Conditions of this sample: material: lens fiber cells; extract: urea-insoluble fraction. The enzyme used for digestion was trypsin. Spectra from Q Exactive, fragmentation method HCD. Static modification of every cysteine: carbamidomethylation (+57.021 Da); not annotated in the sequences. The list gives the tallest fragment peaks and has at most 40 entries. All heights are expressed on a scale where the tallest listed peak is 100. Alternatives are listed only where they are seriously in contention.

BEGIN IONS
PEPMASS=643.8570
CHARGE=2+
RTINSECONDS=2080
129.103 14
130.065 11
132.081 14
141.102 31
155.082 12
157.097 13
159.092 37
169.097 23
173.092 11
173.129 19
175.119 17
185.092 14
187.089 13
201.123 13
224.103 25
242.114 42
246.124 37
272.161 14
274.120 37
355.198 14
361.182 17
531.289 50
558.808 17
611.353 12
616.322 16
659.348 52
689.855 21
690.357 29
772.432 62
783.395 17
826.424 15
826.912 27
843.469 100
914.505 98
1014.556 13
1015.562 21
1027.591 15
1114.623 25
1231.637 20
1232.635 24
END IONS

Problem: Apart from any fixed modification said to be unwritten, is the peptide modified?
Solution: Nope.

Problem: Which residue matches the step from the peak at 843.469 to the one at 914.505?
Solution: Peak-to-peak difference 71.036; matches alanine (A), residue mass 71.037.

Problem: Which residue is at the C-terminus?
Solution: R, that is, arginine.

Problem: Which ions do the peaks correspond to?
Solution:
| m/z | ion |
|---|---|
| 155.08 | b(2)-H2O |
| 173.09 | b(2) |
| 173.13 | SL-CO internal |
| 175.12 | y(1) |
| 201.12 | SL internal |
| 242.11 | b(3)-H2O |
| 272.16 | SLA internal |
| 355.20 | b(4)-H2O |
| 361.18 | y(3) |
| 531.29 | y(5) |
| 659.35 | y(6) |
| 772.43 | y(7) |
| 843.47 | y(8) |
| 914.51 | y(9) |
| 1027.59 | y(10) |
| 1114.62 | y(11) |

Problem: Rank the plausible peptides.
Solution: ATSLAALQGLGER
Estimated confidence: 0.99
Lower-ranked matches: nothing close

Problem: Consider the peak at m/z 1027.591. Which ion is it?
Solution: Peak at m/z 1027.591, assigned y(10): the last 10 residues (LAALQGLGER), charge 1+.

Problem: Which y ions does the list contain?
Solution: y1, y3, y5, y6, y7, y8, y9, y10 and y11.